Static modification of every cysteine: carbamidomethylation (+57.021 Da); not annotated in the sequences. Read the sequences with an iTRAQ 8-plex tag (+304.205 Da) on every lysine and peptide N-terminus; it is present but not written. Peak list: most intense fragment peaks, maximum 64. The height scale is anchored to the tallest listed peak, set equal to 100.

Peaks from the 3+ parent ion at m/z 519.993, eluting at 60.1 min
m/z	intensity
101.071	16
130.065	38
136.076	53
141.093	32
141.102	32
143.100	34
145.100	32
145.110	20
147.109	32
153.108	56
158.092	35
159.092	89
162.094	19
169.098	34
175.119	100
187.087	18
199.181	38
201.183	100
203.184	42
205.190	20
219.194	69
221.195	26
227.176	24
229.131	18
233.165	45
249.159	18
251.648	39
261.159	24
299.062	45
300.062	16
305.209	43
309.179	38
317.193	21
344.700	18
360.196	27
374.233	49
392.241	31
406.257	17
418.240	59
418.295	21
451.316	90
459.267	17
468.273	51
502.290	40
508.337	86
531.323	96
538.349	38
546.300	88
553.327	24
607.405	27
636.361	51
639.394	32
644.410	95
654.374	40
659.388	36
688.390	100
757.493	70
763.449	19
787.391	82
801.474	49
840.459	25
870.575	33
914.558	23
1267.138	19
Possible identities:
- SQPAILLLTAAR (very strong, 99%)
PTMs: only the fixed ones | Monoisotopic mass: 1556.9557 Da | Backbone bonds with an ion: 8 of 11 | Order not shown by the fragments: Q2-A4
What each peak is: 175.119 y(1) | 688.390 b(4) | 531.323 y(5) | 644.410 y(6) | 757.493 y(7) | 418.240 y(4) | 801.474 b(5) | 502.290 b(2)-18 | 158.092 y(1)-17 | 870.575 y(8) | 392.241 b(1) | 914.558 b(6) | 317.193 y(3) | 229.131 y(2)-17 | 101.071 imm(Q)
Likely co-fragmented peptide: YFGDIISVGQR, charge 3, m/z 520.29; its peaks: 360.196 y(3) | 459.267 y(4) | 546.300 y(5) | 787.391 b(4)

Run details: The sample material stems from Homo sapiens. Conditions of this sample: material: uterosacral ligament connective tissue. The protein sample was treated with trypsin for digestion. For these measurements the instrument was Q Exactive.